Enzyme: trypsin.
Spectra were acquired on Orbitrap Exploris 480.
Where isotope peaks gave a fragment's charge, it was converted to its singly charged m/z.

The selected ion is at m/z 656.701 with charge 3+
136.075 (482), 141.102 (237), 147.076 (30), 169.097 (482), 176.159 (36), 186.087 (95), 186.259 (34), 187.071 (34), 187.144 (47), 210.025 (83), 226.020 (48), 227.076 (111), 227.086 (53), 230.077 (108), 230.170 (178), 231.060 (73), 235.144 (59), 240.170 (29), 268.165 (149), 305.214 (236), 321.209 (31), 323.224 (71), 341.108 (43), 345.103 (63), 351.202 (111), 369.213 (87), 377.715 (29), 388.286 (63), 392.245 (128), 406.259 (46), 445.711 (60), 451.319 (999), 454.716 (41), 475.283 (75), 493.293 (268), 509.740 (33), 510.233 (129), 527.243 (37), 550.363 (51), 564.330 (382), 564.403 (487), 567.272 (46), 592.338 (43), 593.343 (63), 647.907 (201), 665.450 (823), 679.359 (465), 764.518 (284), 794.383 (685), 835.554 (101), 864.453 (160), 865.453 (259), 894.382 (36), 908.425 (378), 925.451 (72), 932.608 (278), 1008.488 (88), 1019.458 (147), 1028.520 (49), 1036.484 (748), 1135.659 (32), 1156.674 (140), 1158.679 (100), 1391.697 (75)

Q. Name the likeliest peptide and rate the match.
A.
1) [TMTpro]-STADDNQPAVTIK[TMTpro], probability 0.99

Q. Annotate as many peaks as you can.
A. 451.32 = y1 +K[TMTpro], 564.40 = y2 +I, 665.45 = y3 +T, 764.52 = y4 +V, 835.55 = y5 +A, 932.61 = y6 +P, 392.25 = b1 +[TMTpro]-S, 493.29 = b2 +T, 564.33 = b3 +A, 679.36 = b4 +D, 794.38 = b5 +D, 908.43 = b6 +N, 1036.48 = b7 +Q, 475.28 = b2-H2O, 1019.46 = b7-NH3, 1008.49 = a7, 141.10 = int. PA-CO, 169.10 = int. PA, 187.07 = int. AD, 230.08 = int. DN, 231.06 = int. DD, 268.17 = int. PAV, 345.10 = int. DDN, 369.21 = int. PAVT, 305.21 = intact tag